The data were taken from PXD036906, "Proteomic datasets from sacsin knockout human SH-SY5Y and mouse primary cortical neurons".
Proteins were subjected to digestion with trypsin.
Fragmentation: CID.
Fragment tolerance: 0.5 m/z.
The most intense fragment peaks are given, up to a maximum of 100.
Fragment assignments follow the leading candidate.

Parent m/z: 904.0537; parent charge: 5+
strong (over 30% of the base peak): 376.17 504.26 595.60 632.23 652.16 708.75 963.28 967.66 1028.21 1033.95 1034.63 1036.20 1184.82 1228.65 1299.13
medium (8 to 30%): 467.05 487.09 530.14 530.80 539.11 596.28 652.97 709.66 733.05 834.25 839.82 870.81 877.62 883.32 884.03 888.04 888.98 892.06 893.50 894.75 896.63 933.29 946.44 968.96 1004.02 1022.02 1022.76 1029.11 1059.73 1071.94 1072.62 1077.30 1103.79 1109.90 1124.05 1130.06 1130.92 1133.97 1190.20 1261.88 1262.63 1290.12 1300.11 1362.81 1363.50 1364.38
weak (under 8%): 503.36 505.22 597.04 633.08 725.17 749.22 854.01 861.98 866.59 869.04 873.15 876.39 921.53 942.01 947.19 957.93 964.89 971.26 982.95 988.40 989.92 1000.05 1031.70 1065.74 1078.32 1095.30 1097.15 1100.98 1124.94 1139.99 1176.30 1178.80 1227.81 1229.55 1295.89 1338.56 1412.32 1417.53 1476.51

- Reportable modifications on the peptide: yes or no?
  Yes, it bears a TMT 6/10/11-plex tag on the N-terminus, carbamidomethylation on C4, carbamidomethylation on C21 and a TMT 6/10/11-plex tag on K37.

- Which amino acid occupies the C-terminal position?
  K (lysine).

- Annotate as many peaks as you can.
  y1 376.17, y2 504.26, y3 632.23, y5 834.25, y27 3+ 1071.94, b4 749.22, b6 933.29, b8 1077.30, b25 3+ 967.66, b31 3+ 1184.82, y2 13C 505.22, y3 13C 633.08, b8 13C 1078.32

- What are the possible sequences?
  (+229.16)-VMEC(+57.02)LASGILLPGGPGLHDPC(+57.02)ERDPTDALSYMTTQQK(+229.16) (prob. 99%)